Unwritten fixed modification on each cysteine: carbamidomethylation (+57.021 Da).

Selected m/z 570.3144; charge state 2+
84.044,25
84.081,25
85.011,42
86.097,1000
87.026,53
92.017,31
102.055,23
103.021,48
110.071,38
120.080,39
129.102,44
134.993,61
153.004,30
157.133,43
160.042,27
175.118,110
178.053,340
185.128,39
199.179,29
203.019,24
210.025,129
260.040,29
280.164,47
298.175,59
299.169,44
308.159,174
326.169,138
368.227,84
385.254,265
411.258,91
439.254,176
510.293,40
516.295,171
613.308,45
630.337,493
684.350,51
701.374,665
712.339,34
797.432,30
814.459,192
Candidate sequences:
1. (-17.03)-QTILANMPLR (firm)
PTMs: cyclisation to pyroglutamate on the N-terminus
Calculated mass: 1138.6169 Da
Precursor mass error: -2.3 ppm
Bond coverage: 6 of 9
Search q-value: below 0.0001
Precursor neutral mass: 1138.614 Da
Residues the ladder does not order: Q1-I3, P8-L9
Interpreted peaks:
* 175.12 = y1 +R
* 385.25 = y3 +PL
* 516.30 = y4 +M
* 630.34 = y5 +N
* 701.37 = y6 +A
* 814.46 = y7 +L
* 326.17 = b3 +(-17.03)-QTI
* 439.25 = b4 +L
* 510.29 = b5 +A
* 368.23 = y3-NH3
* 613.31 = y5-NH3
* 684.35 = y6-NH3
* 797.43 = y7-NH3
* 308.16 = b3-H2O
* 84.04 = a1
* 298.18 = a3
* 411.26 = a4
* 157.13 = int LA-CO
* 185.13 = int LA
* 299.17 = int LAN
* 86.10 = imm L/I

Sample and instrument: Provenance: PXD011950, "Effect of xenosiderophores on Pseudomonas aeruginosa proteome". Sampled organism(s): Pseudomonas aeruginosa PAO1. Experimental condition: strain: PAO1; material: cell lysate; medium: iron-starvation medium. enzyme=trypsin. Measurements were performed with Q Exactive as the instrument.